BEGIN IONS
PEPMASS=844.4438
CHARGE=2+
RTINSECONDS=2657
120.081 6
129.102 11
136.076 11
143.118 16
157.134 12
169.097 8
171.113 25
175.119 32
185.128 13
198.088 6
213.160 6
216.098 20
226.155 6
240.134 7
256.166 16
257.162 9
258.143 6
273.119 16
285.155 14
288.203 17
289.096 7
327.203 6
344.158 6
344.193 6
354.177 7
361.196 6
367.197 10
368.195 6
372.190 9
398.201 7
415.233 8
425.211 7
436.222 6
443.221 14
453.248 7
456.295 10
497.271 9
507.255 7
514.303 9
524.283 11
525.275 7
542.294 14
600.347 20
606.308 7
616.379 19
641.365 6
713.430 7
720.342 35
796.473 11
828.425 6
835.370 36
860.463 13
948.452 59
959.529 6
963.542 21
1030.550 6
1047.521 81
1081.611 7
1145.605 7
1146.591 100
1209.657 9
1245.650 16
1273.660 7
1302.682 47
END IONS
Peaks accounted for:
175.119  y1+ +R
361.196  y2+ +W
720.342  y6+
835.370  y7+ +D
948.452  y8+ +I
1047.521  y9+ +V
1146.591  y10+ +V
1245.650  y11+ +V
1302.682  y12+ +G
171.113  b2+ +VA
258.143  b3+ +S
443.221  b5+ +QG
542.294  b6+ +V
641.365  b7+ +V
240.134  b3-H2O+
368.195  b4-H2O+
425.211  b5-H2O+
524.283  b6-H2O+
143.118  a2+
415.233  a5+
198.088  SQ-H2O internal
213.160  VI internal
216.098  SQ internal
256.166  GVV internal
273.119  SQG internal
285.155  QGV internal
344.158  ASQG internal
372.190  SQGV internal
Likeliest peptide: VASQGVVVIDNSSAWR - 99%
Monoisotopic mass: 1686.8689 Da
Intensity explained: 65%
Backbone bonds with an ion: 11 of 15
Protein: Aspartate-semialdehyde dehydrogenase (asd, A0ABY6IJY3)
Position in protein: 82-97
Species: Streptomyces peucetius
Precursor neutral mass: 1686.873 Da

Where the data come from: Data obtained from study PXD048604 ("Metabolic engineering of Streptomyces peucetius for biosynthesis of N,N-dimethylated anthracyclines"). Taxon: Streptomyces peucetius subsp. caesius. Proteolytic enzyme: trypsin. Fragmentation: HCD; instrument: Q Exactive HF.